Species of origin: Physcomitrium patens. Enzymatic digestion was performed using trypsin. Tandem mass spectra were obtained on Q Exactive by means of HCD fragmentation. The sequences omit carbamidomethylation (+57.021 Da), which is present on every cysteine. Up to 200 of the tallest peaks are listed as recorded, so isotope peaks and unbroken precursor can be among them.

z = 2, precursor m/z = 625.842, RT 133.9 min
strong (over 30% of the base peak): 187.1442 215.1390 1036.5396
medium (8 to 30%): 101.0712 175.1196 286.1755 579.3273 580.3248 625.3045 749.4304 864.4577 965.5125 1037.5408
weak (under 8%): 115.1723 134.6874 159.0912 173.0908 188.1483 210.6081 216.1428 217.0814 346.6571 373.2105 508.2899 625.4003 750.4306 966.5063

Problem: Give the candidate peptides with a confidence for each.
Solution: TLATDGIAGLYR
Conf.: high, 99%
Other contenders: -

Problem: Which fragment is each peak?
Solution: y1+ at 175.1196 | y4+ at 508.2899 | y5+ at 579.3273 | y7+ at 749.4304 | y8+ at 864.4577 | y9+ at 965.5125 | y10+ at 1036.5396 | b2+ at 215.1390 | b3+ at 286.1755 | a2+ at 187.1442 | internal AT at 173.0908 | internal TD at 217.0814 | a2+ 13C at 188.1483 | b2+ 13C at 216.1428 | y7+ 13C at 750.4306 | y10+ 13C at 1037.5408

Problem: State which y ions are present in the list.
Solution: y1, y4, y5, y7, y8, y9 and y10.

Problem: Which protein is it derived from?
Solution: ADP/ATP translocase (LOC112294188, A0A2K1J443), residues 245 to 256 (not unique: other genes encoding it, 3).

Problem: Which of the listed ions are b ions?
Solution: b2 and b3.

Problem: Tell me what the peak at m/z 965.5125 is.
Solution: The identity of the m/z 965.5125 peak is y9+: the last 9 residues (TDGIAGLYR), charge 1+.